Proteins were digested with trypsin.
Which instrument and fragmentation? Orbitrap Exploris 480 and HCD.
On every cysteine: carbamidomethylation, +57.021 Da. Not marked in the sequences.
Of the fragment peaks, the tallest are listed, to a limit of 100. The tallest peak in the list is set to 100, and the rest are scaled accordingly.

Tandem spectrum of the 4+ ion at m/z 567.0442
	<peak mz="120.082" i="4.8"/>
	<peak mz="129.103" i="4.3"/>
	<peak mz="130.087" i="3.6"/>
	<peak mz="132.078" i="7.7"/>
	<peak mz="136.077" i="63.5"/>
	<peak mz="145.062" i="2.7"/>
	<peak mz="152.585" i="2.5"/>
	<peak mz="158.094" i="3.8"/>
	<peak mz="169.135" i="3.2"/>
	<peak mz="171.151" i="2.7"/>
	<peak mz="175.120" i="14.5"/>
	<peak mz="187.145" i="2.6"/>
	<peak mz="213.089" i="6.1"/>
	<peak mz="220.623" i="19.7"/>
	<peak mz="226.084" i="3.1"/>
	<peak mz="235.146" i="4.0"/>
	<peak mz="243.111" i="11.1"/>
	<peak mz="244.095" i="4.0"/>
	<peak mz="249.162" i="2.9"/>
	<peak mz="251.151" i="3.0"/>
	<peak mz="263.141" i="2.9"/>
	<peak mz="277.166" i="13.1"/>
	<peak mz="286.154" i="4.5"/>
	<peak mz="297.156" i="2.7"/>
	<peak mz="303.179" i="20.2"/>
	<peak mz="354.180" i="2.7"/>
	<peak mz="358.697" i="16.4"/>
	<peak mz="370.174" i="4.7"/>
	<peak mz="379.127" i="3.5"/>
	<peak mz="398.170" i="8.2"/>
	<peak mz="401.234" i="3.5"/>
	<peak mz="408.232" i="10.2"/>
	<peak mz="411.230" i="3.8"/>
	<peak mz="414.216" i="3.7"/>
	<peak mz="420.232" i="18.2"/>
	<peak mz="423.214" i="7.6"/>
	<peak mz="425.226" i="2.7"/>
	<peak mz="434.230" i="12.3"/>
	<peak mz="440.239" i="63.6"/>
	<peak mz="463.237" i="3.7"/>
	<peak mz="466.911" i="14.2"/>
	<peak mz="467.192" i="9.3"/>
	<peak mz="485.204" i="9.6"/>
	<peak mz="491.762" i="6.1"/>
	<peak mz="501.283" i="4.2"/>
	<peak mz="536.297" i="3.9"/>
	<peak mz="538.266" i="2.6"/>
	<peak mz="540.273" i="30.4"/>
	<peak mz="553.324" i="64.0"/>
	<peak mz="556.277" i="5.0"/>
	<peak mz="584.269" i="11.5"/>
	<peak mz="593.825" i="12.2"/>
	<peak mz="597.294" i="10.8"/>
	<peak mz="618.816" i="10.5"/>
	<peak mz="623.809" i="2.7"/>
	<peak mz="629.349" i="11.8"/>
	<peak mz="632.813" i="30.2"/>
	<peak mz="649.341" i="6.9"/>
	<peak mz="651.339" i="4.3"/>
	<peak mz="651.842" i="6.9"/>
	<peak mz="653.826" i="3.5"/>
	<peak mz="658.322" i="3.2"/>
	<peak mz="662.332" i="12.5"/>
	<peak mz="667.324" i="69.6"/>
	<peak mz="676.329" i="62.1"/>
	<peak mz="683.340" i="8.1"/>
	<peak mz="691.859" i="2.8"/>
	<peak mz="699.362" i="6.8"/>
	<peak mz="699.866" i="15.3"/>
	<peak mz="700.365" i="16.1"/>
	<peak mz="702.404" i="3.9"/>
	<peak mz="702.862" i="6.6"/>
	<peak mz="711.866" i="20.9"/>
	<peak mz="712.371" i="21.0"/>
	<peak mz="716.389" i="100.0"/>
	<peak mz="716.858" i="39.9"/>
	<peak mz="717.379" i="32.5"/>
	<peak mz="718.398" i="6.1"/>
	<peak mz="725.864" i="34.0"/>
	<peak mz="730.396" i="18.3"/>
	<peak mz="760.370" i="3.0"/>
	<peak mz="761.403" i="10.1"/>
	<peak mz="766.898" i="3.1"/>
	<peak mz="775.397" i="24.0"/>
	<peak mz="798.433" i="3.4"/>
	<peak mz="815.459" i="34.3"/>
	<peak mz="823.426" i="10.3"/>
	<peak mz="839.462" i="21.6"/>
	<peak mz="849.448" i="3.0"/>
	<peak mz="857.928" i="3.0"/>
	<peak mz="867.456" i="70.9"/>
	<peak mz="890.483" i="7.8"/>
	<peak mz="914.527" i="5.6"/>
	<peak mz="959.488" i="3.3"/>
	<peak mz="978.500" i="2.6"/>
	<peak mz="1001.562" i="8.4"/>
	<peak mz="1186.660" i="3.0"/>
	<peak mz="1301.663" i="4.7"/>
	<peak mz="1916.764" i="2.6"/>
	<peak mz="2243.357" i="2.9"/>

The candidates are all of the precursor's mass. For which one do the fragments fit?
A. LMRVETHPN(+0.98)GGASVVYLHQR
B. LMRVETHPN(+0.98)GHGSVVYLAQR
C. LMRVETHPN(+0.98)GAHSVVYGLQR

A
Counting the matched b and y ions gives 29 for A, 13 for B and 13 for C.

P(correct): 0.99
Annotation: 716.389 [y5], 867.456 [b7], 667.324 [b13-H2O++], 553.324 [y4], 440.239 [y3], 136.077 [immonium Y], 676.329 [b13++], 716.858 [b14-H2O++], 815.459 [y6], 725.864 [b14++], 540.273 [b9++], 632.813 [b12++], 775.397 [b15++], 839.462 [a7], 303.179 [y2], 220.623 [y3++], 730.396 [b6], 358.697 [y5++], 700.365 [y13++ 13C], 699.866 [y13++], 175.120 [y1], 466.911 [y13+++], 277.166 [y4++], 434.230 [b7++], 593.825 [y11++], 629.349 [b5], 597.294 [b11++], 408.232 [y6++], 485.204 [internal-PN(+0.98)GGAS], 1001.562 [y8], 398.170 [internal-PN(+0.98)GGA], 423.214 [y3-NH3], 651.842 [y12++ 13C], 699.362 [y5-NH3], 213.089 [internal-PN(+0.98)], 914.527 [y7], 1301.663 [y12], 286.154 [y2-NH3], 651.339 [y12++], 501.283 [y8++], 235.146 [internal-VY-CO], 536.297 [y4-NH3], 702.404 [a6], 158.094 [y1-NH3], 414.216 [internal-YLH], 401.234 [b3], 798.433 [y6-NH3], 251.151 [internal-LH], 849.448 [b7-H2O], 263.141 [internal-VY], 425.226 [b7-H2O++], 623.809 [b12-H2O++]